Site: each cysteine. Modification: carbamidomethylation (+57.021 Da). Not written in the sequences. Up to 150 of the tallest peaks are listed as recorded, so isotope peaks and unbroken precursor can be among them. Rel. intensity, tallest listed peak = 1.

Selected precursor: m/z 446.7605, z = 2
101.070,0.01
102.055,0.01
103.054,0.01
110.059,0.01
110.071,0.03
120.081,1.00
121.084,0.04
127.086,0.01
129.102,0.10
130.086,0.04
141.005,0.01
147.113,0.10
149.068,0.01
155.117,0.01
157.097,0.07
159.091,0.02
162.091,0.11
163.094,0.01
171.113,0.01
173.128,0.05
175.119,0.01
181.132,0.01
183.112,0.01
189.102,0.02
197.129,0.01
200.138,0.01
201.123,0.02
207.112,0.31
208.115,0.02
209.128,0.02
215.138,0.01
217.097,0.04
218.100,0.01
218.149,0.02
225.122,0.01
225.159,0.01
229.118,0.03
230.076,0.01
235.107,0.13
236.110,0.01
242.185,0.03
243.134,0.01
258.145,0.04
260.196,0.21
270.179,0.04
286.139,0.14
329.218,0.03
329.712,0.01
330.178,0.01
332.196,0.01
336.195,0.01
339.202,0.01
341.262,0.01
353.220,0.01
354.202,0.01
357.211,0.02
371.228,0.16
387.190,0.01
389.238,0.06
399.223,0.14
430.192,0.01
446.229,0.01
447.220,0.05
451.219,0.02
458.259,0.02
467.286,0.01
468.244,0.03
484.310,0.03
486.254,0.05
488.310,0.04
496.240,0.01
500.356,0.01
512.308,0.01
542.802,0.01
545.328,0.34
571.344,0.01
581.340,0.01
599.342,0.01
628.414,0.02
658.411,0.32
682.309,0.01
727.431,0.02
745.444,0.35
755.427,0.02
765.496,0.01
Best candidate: FSLGVEIK (99%)
Modified residues: none | Calculated monoisotopic mass: 891.5066 Da | Bonds covered: 7 of 7 | Neutral mass: 891.506 Da | Order taken from the database: none
Assigned peaks: 147.113: y1, 260.196: y2, 389.238: y3, 488.310: y4, 545.328: y5, 658.411: y6, 329.712: y6 2+, 745.444: y7, 235.107: b2, 129.102: y1-H2O, 130.086: y1-NH3, 242.185: y2-H2O, 371.228: y3-H2O, 727.431: y7-H2O, 217.097: b2-H2O, 330.178: b3-H2O, 207.112: a2, 157.097: int GV, 171.113: int LG, 173.128: int SL-CO, 183.112: int SL-H2O, 201.123: int SL, 215.138: int EI-CO, 225.122: int EI-H2O, 229.118: int VE, 243.134: int EI, 258.145: int SLG, 270.179: int LGV, 286.139: int GVE, 357.211: int SLGV, 399.223: int LGVE, 102.055: immonium E, 120.081: immonium F, 121.084: immonium F iso1, 208.115: a2 iso1, 218.100: b2-H2O iso1, 236.110: b2 iso1

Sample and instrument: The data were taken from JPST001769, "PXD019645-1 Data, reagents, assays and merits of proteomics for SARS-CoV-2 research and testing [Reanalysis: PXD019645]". enzyme=trypsin. The spectra were recorded on Orbitrap Fusion Lumos.